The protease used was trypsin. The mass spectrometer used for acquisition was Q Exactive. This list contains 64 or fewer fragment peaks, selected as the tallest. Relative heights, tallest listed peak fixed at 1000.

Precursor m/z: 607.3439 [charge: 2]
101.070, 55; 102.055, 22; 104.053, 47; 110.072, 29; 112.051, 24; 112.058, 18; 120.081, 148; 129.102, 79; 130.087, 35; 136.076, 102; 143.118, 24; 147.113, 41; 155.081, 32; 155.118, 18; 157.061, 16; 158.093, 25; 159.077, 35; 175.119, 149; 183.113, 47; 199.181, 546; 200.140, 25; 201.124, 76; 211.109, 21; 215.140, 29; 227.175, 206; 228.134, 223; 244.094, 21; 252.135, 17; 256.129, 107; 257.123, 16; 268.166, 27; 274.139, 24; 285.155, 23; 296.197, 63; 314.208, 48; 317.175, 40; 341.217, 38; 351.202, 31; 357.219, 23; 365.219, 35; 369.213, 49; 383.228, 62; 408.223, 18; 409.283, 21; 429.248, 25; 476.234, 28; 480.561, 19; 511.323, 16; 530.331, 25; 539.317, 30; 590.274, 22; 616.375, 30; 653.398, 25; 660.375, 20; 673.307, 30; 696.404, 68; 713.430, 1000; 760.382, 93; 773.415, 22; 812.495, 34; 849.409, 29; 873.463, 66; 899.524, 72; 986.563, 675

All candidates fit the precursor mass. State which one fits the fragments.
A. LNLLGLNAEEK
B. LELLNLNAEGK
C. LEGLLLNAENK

LNLLGLNAEEK, option A. Matched b and y fragment ions: 9 for A, 1 for B and 1 for C.

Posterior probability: 99%
Peaks accounted for: 986.563 -> y9; 228.134 -> b2; 760.382 -> y7; 129.102 -> y1-H2O; 873.463 -> y8; 147.113 -> y1; 341.217 -> b3; 130.087 -> y1-NH3; 476.234 -> y4; 200.140 -> a2; 285.155 -> GLN internal; 590.274 -> y5; 102.055 -> immonium E; 211.109 -> b2-NH3; 511.323 -> b5
Apparently also in the isolation window: LISSVPGLTGIR [z=2] - 175.119 -> y1; 227.175 -> b2; 314.208 -> b3; 616.375 -> y6; 713.430 -> y7; 812.495 -> y8; 899.524 -> y9